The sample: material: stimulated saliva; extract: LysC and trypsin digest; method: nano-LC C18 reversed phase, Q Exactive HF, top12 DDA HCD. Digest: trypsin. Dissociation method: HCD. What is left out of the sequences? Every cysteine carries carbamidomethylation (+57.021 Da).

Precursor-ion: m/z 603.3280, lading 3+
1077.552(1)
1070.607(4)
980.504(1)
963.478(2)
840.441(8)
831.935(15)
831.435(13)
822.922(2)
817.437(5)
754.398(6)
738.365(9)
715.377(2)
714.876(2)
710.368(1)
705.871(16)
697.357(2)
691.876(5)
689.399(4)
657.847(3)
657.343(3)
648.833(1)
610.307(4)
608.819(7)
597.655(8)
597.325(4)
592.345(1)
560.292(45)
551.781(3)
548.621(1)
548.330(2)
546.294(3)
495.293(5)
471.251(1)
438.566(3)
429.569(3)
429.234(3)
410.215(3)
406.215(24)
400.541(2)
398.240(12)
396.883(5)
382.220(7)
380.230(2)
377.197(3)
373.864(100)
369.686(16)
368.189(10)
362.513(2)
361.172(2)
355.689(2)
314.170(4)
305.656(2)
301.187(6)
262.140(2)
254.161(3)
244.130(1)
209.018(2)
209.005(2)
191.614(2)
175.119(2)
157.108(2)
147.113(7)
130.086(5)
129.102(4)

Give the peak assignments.
ion	m/z
y1+	147.113
y3+	301.187
y4+	398.240
y5+	495.293
y6+	592.345
y7+	689.399
y10+	1070.607
b2+	254.161
b3+	382.220
b3++	191.614
b6+	610.307
b6++	305.656
b7+	738.365
b7++	369.686
b9+	963.478
b10++	560.292
b11++	608.819
b12++	657.343
b13++	705.871
b14++	754.398
b16++	831.435
y1-H2O+	129.102
y1-NH3+	130.086
y4-H2O+	380.230
b7-NH3++	361.172
b10-NH3++	551.781
b12-NH3++	648.833
b13-NH3++	697.357
b16-NH3++	822.922
a7+	710.368
prec-H2O+++	597.325
prec-NH3+++	597.655
b12++ isotope	657.847
b16++ isotope	831.935

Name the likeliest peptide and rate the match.
RPQGGNQPQRPPPPPGK - 99%

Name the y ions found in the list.
y1, y3, y4, y5, y6, y7 and y10.

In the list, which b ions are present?
b2, b3, b6, b7, b9, b10, b11, b12, b13, b14 and b16.